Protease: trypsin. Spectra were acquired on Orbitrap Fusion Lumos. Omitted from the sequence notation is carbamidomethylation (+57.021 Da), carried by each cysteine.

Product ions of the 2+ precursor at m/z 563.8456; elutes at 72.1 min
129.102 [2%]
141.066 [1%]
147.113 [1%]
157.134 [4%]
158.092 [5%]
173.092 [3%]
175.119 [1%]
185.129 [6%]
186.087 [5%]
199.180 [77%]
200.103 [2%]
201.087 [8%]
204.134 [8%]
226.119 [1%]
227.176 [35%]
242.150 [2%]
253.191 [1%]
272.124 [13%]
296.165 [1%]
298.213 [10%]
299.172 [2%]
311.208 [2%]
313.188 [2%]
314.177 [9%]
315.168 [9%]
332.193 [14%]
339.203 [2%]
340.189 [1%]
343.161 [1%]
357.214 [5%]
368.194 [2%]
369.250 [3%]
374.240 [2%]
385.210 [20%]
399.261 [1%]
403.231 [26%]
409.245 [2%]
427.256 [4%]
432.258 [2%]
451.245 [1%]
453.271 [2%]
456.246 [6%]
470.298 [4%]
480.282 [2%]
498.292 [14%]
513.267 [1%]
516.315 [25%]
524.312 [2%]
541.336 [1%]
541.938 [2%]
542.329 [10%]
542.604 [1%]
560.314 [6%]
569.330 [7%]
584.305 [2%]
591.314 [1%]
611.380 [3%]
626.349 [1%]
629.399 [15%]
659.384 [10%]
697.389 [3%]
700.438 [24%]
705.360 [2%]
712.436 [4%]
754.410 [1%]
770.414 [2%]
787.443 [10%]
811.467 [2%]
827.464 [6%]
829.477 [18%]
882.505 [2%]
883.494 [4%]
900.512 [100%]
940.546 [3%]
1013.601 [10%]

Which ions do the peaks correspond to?
147.11 (y1 +K); 204.13 (y2 +G); 332.19 (y3 +Q); 403.23 (y4 +A); 516.32 (y5 +L); 629.40 (y6 +I); 700.44 (y7 +A); 829.48 (y8 +E); 900.51 (y9 +A); 1013.60 (y10 +I); 227.18 (b2 +II); 298.21 (b3 +A); 427.26 (b4 +E); 498.29 (b5 +A); 611.38 (b6 +I); 129.10 (y1-H2O); 315.17 (y3-NH3); 811.47 (y8-H2O); 882.51 (y9-H2O); 883.49 (y9-NH3); 409.25 (b4-H2O); 480.28 (b5-H2O); 199.18 (a2); 399.26 (a4); 470.30 (a5); 157.13 (int IA-CO); 158.09 (int QG-CO); 173.09 (int AE-CO); 185.13 (int IA); 186.09 (int QG); 200.10 (int AQ); 201.09 (int AE); 272.12 (int AEA); 313.19 (int LAQ); 369.25 (int AILA); 385.21 (int IAEA)

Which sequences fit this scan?
IIAEAILAQGK (0.99)

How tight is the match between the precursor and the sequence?
The calculated m/z comes out at 563.8452, for an error of +0.8 ppm.

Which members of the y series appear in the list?
y1, y2, y3, y4, y5, y6, y7, y8, y9 and y10.

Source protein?
Fructose-bisphosphate aldolase (g.28722, A0A1B6FL84, Cuerna arida), residues 19 to 29.